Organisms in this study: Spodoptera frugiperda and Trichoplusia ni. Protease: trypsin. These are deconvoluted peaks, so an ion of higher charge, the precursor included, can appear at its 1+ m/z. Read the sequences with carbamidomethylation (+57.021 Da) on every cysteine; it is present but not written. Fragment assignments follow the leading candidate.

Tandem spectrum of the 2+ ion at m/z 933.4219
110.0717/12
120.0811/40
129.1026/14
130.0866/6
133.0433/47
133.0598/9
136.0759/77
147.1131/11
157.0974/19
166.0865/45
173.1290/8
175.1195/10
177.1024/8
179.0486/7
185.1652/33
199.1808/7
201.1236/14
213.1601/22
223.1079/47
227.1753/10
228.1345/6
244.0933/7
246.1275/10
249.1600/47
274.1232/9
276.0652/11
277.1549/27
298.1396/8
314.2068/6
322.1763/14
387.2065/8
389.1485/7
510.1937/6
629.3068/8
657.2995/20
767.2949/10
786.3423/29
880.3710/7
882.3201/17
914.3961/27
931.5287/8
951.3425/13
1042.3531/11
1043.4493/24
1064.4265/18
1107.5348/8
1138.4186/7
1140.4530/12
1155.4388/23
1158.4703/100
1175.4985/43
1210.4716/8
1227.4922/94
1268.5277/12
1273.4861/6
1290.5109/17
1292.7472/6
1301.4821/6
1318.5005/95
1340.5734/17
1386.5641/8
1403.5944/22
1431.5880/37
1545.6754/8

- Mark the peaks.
  1158.47 is b9 | 1318.50 is b10 | 136.08 is immonium Y | 249.16 is a2 | 133.04 is immonium C(cam) | 223.11 is y2 | 166.09 is y1 | 120.08 is immonium F | 1431.59 is b11 | 185.17 is int(LV-CO) | 786.34 is b6 | 914.40 is b7 | 277.15 is b2 | 1043.45 is b8 | 1403.59 is a11 | 213.16 is int(LV) | 657.30 is b5 | 157.10 is int(VG) | 1290.51 is a10 | 322.18 is y3 | 129.10 is int(VG-CO) | 110.07 is immonium H | 1140.45 is b9-H2O | 276.07 is int(DC) | 227.18 is int(LL) | 246.13 is int(CL-CO) | 274.12 is int(CL) | 629.31 is a5 | 387.21 is int(CLL) | 244.09 is int(NE) | 199.18 is int(LL-CO) | 389.15 is int(DCL) | 1301.48 is b10-NH3 | 228.13 is int(IN) | 510.19 is int(NEHE)

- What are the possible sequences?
  YINEHEQEDCLLVGF
Match confidence: confident, 99%

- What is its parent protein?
  E3 UFM1-protein ligase 1 homolog (SFRICE_013992, A0A2H1VZ84, Spodoptera frugiperda), residues 888 to 902 (other genes whose proteins hold it: 2).

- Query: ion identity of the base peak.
  Assignment for m/z 1158.4703: b9, i.e. the first 9 residues (YINEHEQED), charge 1+.

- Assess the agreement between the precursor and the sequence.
  The theoretical m/z is 933.4224, which gives an error of -0.5 ppm.